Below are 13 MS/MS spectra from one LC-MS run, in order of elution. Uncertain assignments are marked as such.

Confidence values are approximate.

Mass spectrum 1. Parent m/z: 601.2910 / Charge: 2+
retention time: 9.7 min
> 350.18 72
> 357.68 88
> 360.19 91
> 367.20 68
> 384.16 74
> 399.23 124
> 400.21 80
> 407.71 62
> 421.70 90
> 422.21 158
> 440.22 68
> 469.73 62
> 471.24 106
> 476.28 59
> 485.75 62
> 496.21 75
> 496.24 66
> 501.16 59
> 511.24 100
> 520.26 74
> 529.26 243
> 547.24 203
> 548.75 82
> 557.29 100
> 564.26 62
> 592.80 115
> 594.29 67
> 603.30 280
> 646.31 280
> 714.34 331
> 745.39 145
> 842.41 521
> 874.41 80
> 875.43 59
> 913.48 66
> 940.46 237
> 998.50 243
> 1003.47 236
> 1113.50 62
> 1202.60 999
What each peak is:
ion	m/z
y4	360.19
b5	529.26
b7	714.34
b7(2+)	357.68
b8	842.41
b8(2+)	421.70
b9(2+)	471.24
b10	998.50
Top candidate: KAQ(+0.98)AEGQQVGNA, probability 45%

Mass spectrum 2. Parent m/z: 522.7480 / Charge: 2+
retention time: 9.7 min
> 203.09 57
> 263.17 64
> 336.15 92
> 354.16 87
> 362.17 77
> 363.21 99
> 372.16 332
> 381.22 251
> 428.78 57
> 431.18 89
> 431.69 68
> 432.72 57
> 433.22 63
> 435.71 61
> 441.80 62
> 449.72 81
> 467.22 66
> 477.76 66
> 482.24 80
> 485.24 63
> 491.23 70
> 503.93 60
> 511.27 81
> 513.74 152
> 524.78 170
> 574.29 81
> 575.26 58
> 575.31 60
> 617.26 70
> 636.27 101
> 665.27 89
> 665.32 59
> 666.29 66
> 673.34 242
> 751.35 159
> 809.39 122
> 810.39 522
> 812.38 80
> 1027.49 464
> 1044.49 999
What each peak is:
ion	m/z
y3	381.22
y5	673.34
y6	810.39
b3	372.16
b3-H2O	354.16
parent-H2O(2+)	513.74
parent	1044.49
Top candidate: FSHYEPHK, probability 35%

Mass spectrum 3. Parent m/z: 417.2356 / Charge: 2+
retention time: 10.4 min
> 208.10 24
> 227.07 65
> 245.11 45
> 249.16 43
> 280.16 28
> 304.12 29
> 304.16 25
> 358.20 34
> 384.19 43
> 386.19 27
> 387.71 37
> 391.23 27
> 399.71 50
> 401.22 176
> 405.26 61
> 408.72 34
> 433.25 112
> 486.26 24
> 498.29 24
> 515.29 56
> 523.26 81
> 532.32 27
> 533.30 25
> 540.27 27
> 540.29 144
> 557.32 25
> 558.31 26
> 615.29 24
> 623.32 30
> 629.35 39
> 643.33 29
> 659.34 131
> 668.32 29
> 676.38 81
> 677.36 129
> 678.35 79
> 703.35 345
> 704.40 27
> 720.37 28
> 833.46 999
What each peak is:
ion	m/z
y2	304.16
y3	401.22
b4	433.25
b6	659.34
y3-NH3	384.19
a4	405.26
parent-NH3(2+)	408.72
parent	833.46
Top candidate: HVLT(-18.01)PER, probability 85%
Precursor error: +1.3 ppm | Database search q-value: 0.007 | Protein's organism: Caulobacter vibrioides | Residues the ladder does not order: H1-T4

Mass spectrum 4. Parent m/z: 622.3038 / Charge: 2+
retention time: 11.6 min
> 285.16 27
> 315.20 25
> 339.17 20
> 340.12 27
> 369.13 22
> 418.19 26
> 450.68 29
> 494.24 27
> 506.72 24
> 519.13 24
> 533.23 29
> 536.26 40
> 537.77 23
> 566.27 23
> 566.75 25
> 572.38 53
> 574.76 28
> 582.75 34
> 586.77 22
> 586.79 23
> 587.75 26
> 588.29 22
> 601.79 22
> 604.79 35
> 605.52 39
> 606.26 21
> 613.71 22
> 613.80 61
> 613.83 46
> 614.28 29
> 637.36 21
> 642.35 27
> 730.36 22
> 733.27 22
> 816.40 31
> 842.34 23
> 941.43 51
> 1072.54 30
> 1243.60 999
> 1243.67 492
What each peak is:
ion	m/z
y4	533.23
y10(2+)	536.26
y11(2+)	586.79
b10	941.43
y2-H2O	285.16
parent-NH3(2+)	613.80
parent	1243.60
Top candidate: ATGQAGPKDDQR, probability 65%

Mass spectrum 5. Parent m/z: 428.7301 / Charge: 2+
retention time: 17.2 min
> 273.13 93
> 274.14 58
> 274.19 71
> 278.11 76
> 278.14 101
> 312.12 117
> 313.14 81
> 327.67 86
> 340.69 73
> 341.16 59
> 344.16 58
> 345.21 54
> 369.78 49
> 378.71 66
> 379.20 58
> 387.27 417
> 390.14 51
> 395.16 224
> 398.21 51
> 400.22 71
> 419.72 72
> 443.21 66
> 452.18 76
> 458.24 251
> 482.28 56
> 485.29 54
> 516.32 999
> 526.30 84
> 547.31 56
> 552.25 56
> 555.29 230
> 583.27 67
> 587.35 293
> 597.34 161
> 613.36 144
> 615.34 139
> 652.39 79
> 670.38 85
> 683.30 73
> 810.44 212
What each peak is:
ion	m/z
y2	274.19
y3	387.27
y4	516.32
y5	587.35
y6	670.38
y7(2+)	400.22
b6	583.27
b5-H2O	452.18
parent-H2O(2+)	419.72
Top candidate: GET(-18.01)AELVR, probability 75% or GE(-18.01)TAELVR, probability 15%
The site of the modification is ambiguous.
Protein's organism: Caulobacter vibrioides

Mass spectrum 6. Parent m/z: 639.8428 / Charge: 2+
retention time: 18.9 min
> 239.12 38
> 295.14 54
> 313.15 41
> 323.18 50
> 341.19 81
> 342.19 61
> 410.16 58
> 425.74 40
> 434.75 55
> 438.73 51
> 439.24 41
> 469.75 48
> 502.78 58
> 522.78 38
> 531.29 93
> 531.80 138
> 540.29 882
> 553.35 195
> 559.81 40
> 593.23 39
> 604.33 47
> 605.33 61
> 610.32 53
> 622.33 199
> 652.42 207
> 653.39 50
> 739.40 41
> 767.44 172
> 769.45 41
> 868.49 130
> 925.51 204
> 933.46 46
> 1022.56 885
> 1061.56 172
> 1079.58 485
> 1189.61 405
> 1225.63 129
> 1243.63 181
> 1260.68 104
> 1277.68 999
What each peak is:
ion	m/z
y2	341.19
y4	553.35
y5	652.42
y6	767.44
y7	868.49
y7(2+)	434.75
y8	925.51
y9	1022.56
y10	1079.58
y10(2+)	540.29
y11(2+)	604.33
y7-H2O(2+)	425.74
y9-H2O(2+)	502.78
y10-H2O	1061.56
y10-H2O(2+)	531.29
y11-H2O	1189.61
b3-H2O	239.12
int GPGT	313.15
Top candidate: AQGPGTDVLVH(+57.02)K, probability 65% or AQGPGTDVLVHK(+57.02), probability 5%
The site of the modification is ambiguous.

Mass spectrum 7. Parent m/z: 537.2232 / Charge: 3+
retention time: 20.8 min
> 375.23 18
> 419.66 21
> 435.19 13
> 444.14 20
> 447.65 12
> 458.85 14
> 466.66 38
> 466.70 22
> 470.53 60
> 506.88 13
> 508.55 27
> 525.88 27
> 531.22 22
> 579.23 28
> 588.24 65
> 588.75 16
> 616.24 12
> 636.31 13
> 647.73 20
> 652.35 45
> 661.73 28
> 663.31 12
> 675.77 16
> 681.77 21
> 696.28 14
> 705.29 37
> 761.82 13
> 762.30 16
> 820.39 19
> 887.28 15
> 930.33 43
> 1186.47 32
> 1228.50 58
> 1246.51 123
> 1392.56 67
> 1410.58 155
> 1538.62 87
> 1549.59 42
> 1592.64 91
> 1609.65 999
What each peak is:
ion	m/z
y3	375.23
y5	652.35
y9(2+)	531.22
y11(2+)	588.24
y12	1246.51
y13(2+)	705.29
y13(3+)	470.53
y14	1538.62
b4	435.19
b9	887.28
y7-NH3	820.39
y11-H2O(2+)	579.23
y12-H2O	1228.50
y13-NH3	1392.56
y13-H2O(2+)	696.28
parent	1609.65
Top candidate: AEYAGGEGNANYSIR, carrying a calcium ion in place of two protons (+37.947 Da) at an undetermined site, probability 90%
Protein's organism: Caulobacter vibrioides

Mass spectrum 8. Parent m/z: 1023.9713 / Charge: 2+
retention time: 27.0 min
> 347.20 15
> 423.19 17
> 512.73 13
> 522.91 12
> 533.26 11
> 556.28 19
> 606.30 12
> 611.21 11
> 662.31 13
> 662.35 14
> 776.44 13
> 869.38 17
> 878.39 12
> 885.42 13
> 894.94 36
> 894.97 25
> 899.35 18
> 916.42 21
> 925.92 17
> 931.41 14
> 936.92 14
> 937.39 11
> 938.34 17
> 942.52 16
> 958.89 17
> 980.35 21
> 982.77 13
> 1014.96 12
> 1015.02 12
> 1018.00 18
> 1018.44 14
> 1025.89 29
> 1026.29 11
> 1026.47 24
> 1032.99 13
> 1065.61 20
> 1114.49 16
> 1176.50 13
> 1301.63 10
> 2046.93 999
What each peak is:
ion	m/z
y5	533.26
y6	662.31
b7	556.28
b11	1018.44
y19-NH3(2+)	931.41
b12-H2O	1114.49
parent-H2O(2+)	1014.96
parent	2046.93
Top candidate: PAAGSTAFEDANGPVEADTAR, probability 60%

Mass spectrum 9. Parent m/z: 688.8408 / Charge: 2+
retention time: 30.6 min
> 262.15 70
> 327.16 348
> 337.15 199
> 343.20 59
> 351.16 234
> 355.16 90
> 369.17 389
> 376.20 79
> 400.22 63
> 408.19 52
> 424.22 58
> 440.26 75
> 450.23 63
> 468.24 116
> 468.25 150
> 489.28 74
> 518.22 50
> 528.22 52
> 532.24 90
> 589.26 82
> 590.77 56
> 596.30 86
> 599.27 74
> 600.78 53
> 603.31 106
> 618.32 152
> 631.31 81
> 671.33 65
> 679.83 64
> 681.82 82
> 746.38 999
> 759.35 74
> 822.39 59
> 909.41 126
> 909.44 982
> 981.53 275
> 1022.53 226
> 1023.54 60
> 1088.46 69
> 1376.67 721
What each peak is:
ion	m/z
y4	376.20
y5	489.28
y6	618.32
y8	746.38
y9	909.44
y10	1022.53
b4	355.16
b5	468.25
b6	631.31
b4-H2O	337.15
b5-H2O	450.23
a4	327.16
a6	603.31
parent-H2O(2+)	679.83
parent	1376.67
int DGT(-18.01)L	369.17
Top candidate: VDGT(-18.01)LYGAELGGSR, probability 20% or VD(-18.01)GTLYGAELGGSR, probability 15%
The site of the modification is ambiguous.

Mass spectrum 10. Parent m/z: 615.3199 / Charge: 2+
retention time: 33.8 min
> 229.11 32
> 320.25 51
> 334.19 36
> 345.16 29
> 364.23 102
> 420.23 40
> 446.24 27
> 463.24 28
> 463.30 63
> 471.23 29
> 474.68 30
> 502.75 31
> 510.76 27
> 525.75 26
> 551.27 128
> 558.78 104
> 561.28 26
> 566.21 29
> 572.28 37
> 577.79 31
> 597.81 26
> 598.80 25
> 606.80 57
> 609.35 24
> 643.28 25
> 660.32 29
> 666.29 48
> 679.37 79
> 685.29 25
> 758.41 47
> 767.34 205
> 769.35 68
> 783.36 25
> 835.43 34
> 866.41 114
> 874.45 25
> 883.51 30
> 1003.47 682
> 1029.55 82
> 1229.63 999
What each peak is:
ion	m/z
y3	420.23
y4	551.27
y5	666.29
y6	767.34
y7	866.41
y8	1003.47
y9(2+)	558.78
b3	364.23
b4	463.30
b6	679.37
parent-NH3(2+)	606.80
parent	1229.63
Top candidate: LLHVTDMSWK, probability 99%
Precursor error: -1.8 ppm | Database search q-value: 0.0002 | Protein's organism: Caulobacter vibrioides | Residues the ladder does not order: S8-K10

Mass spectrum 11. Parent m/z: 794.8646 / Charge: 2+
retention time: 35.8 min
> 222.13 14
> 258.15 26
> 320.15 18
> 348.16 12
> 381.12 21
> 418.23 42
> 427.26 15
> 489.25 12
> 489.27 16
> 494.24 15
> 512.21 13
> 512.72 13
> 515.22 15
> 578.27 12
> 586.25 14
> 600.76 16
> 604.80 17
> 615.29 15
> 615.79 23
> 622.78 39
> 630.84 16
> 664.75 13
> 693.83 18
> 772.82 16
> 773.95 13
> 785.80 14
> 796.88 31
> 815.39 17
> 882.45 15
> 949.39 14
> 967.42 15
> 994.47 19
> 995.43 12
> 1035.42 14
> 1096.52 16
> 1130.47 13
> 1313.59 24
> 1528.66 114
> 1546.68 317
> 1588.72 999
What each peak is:
ion	m/z
y4	418.23
y5	489.27
b5	494.24
b14	1313.59
y2-H2O	258.15
parent	1588.72
Top candidate: GFAAFTPDEAAAAAEK plus a sodium ion in place of a proton (+21.982 Da), site not determined, probability 40%

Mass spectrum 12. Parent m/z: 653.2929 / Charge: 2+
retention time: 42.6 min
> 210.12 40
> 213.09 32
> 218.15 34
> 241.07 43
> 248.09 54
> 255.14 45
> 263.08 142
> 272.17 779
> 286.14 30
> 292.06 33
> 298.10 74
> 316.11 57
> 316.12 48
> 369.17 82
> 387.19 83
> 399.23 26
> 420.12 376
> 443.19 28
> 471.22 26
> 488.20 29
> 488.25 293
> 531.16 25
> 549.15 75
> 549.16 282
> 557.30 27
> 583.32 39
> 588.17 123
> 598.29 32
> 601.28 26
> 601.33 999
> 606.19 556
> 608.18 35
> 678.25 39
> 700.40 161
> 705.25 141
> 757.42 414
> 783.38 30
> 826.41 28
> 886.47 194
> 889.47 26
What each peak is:
ion	m/z
y2	272.17
y5	601.33
y6	700.40
y7	757.42
y8	886.47
b3	420.12
b4	549.16
b5	606.19
b6	705.25
y2-NH3	255.14
y4-NH3	471.22
y5-H2O	583.32
b4-H2O	531.16
b5-H2O	588.17
a2	263.08
int DP	213.09
int EGV	286.14
Top candidate: C(+39.99)FEEGVITDPR, probability 70%

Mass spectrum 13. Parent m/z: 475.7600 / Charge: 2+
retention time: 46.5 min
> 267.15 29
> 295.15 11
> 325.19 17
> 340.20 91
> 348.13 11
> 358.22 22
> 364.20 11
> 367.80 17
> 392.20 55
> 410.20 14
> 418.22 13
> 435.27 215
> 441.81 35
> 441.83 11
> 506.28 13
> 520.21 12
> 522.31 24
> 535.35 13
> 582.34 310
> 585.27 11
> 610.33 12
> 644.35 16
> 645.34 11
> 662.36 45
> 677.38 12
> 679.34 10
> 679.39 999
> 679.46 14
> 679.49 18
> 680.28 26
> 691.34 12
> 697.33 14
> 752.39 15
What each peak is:
ion	m/z
y3	435.27
y4	582.34
y5	679.39
y5(2+)	340.20
y5-NH3	662.36
int PFF	392.20
Top candidate: DGVPFFLR, probability 65%

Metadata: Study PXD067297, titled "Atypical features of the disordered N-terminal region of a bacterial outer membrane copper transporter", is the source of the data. Taxonomy: Caulobacter vibrioides NA1000. The sample: strain: NA1000; medium: PYE. Peptides were produced with trypsin as the protease. The data come from timsTOF Pro.